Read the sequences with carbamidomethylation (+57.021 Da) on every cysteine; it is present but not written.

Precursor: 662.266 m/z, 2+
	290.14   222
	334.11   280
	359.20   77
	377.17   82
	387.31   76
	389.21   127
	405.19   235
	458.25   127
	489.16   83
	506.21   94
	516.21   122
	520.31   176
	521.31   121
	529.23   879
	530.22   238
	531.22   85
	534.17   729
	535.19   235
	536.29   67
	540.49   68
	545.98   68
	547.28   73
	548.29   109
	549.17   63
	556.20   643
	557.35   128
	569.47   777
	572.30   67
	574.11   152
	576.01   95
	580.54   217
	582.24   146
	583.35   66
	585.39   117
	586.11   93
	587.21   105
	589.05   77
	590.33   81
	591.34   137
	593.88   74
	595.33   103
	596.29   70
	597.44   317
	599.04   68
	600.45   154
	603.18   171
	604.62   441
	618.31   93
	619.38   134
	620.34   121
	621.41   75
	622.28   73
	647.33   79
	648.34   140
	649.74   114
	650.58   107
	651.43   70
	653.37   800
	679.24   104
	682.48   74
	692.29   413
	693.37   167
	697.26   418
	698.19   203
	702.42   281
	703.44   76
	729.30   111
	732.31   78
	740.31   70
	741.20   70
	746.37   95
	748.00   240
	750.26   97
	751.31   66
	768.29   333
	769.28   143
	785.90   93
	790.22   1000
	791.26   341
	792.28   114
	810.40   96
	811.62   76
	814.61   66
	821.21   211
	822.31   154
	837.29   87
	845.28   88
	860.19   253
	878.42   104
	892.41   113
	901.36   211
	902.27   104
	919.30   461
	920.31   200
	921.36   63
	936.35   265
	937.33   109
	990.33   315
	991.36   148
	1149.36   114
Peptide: ADFAEYAS(ph)VDR
Assignment confidence: near certain, 99%
Elemental formula: C54H79N14O23P; Theoretical neutral mass: 1322.5180 Da; Matched intensity: 60%; Cleavages seen: 9 of 10; From protein: Phosphoprotein associated with glycosphingolipid-enriched microdomains 1 (Pag1, Q3U1F9); Species: Mus musculus
Assigned peaks: {"290.14": "y(2)", "334.11": "b(3)", "377.17": "a(4)", "389.21": "y(3)", "405.19": "b(4)", "458.25": "y(4)-H3PO4", "516.21": "b(5)-H2O", "529.23": "y(5)-H3PO4", "530.22": "y(5)-H3PO4 M+1", "534.17": "b(5)", "535.19": "b(5) M+1", "556.20": "y(4)", "557.35": "y(4) M+1", "569.47": "y(9)++", "653.37": "prec-H2O++", "679.24": "b(6)-H2O", "692.29": "y(6)-H3PO4", "693.37": "y(6)-H3PO4 M+1", "697.26": "b(6)", "698.19": "b(6) M+1", "740.31": "a(7)", "750.26": "b(7)-H2O", "768.29": "b(7)", "769.28": "b(7) M+1", "790.22": "y(6)", "791.26": "y(6) M+1", "837.29": "b(8)-H3PO4", "892.41": "y(8)-H3PO4", "901.36": "y(7)-H2O", "919.30": "y(7)", "920.31": "y(7) M+1", "936.35": "b(9)-H3PO4", "937.33": "b(9)-H3PO4 M+1", "990.33": "y(8)", "991.36": "y(8) M+1", "1149.36": "b(10)"}

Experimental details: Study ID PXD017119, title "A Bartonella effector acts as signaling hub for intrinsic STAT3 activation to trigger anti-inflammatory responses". Sample organism: Mus musculus. The data come from LTQ Orbitrap Elite. Expect fragment mass errors of up to 0.5 m/z.